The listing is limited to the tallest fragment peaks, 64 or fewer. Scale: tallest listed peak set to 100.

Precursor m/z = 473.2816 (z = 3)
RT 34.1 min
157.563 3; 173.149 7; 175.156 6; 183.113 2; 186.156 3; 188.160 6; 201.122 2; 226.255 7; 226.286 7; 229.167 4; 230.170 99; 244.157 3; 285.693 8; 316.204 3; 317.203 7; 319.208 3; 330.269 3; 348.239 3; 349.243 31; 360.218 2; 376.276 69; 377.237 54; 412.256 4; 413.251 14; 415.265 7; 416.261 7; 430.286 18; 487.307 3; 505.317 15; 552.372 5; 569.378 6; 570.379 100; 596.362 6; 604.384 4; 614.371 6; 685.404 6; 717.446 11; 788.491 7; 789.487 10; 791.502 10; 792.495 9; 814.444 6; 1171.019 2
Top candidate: (+229.16)-SIPSAEVEK(+229.16)
Probability: 99%
Alternative assignments: -
Modifications: a TMT 6/10/11-plex tag on the N-terminus and a TMT 6/10/11-plex tag on K9
Calculated mass: 1416.8230 Da
Error: -0.0 ppm
Intensity explained: 41%
Bonds covered: 7 of 8
Source protein: Sacsin (SACS, Q9NZJ4)
Taxon: Homo sapiens
Measured neutral mass: 1416.823 Da
Assigned peaks:
- y1, 376.276
- y2, 505.317
- y3, 604.384
- b1, 317.203
- b2, 430.286
- b4, 614.371
- b5, 685.404
- b6, 814.444
- y2-H2O, 487.307
- y2-H2O^2, 244.157
- b4-H2O, 596.362
- cleaved tag, 230.170

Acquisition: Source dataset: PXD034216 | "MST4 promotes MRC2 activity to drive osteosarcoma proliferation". Taxonomy: Homo sapiens. Digestion enzyme: trypsin. Peptides were fragmented with HCD and the spectra were recorded on Orbitrap Fusion.